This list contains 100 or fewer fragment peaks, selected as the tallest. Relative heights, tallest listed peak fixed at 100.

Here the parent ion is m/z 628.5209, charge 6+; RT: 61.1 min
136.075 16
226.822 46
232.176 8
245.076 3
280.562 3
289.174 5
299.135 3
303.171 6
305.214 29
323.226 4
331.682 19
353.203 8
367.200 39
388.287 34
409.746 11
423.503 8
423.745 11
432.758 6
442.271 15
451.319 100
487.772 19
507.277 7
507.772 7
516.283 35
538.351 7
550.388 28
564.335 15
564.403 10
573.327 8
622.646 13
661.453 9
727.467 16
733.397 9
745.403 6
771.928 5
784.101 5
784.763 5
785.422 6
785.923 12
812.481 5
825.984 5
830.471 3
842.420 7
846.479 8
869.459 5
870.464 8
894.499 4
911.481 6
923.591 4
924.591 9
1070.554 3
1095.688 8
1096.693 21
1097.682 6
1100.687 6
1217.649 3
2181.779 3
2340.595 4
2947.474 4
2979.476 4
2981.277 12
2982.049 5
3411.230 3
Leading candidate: [TMTpro]-HYGALQGLNK[TMTpro]AETAEK[TMTpro]YGDEQVK[TMTpro] (very likely, 90%)
Theoretical neutral mass: 3765.0844 Da
Precursor error: -0.7 ppm
Intensity explained: 49%
Observed mass: 3765.082 Da
Residues whose order the peaks leave open: L8-K10, A11-Q21
Peak assignments: imm. Y at 136.075, int(DE) at 245.076, b(2)(2+) at 303.171, tag ion at 305.214, b(3)(2+) at 331.682, b(4)(2+) at 367.200, b(5)(2+) at 423.745, b(1) at 442.271, y(1) at 451.319, b(6)(2+) at 487.772, b(7)-18(2+) at 507.277, b(7)-17(2+) at 507.772, b(7)(2+) at 516.283, y(2) at 550.388, b(10)(3+) at 564.335, b(4) at 733.397, b(5) at 846.479

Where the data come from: The protease used was trypsin. Source instrument: Orbitrap Fusion Lumos.